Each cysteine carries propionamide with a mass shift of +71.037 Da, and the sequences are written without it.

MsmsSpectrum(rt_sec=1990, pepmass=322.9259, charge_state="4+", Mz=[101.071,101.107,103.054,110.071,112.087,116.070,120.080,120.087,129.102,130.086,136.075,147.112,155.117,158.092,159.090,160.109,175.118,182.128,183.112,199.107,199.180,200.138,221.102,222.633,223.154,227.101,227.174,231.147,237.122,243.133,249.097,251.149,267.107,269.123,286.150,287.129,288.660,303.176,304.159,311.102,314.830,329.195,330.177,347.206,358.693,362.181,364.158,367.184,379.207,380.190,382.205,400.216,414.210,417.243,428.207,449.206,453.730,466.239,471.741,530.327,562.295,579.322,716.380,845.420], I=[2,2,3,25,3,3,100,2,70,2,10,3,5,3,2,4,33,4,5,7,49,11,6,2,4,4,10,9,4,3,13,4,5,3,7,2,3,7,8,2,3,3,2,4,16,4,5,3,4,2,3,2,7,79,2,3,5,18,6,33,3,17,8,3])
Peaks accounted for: 175.118 y1+ | 303.176 y2+ | 466.239 y3+ | 579.322 y4+ | 716.380 y5+ | 358.693 y5++ | 845.420 y6+ | 471.741 y7++ | 314.830 y7+++ | 200.138 b2+ | 347.206 b3+ | 222.633 b4++ | 158.092 y1-NH3+ | 286.150 y2-NH3+ | 562.295 y4-NH3+ | 414.210 y6-H2O++ | 182.128 b2-H2O+ | 183.112 b2-NH3+ | 329.195 b3-H2O+ | 330.177 b3-NH3+ | 101.107 a1+ | 199.107 int(PE-CO) | 223.154 int(HL-CO) | 227.101 int(PE) | 249.097 int(EH-H2O) | 251.149 int(HL) | 267.107 int(EH) | 362.181 int(EHL-H2O) | 364.158 int(PEH) | 380.190 int(EHL) | 101.071 imm. Q | 110.071 imm. H | 112.087 imm. R-NH3 | 120.080 imm. F | 136.075 imm. Y
Proposed peptide: KAFPEHLYQR [confident]
Mods: none
Molecular formula: C60H89N17O15
Theoretical neutral mass: 1287.6724 Da
Mass error: +1.6 ppm
Explained intensity: 52%
Backbone bonds with an ion: 8 of 9
From protein: Dihydropyrimidinase-related protein 1 (CRMP1, Q14194)
Protein's organism: Homo sapiens
Order not shown by the fragments: K1-A2

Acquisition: The sample analysed here came from Homo sapiens. Brain homogenised, sarkosyl-insoluble fraction isolated, FASP digestion with trypsin, C18 desalting; nanoLC (120 min gradient, C18) on Q Exactive, label-free DDA with HCD. The protease here was trypsin. MS2 spectra: HCD, acquired on Q Exactive HF.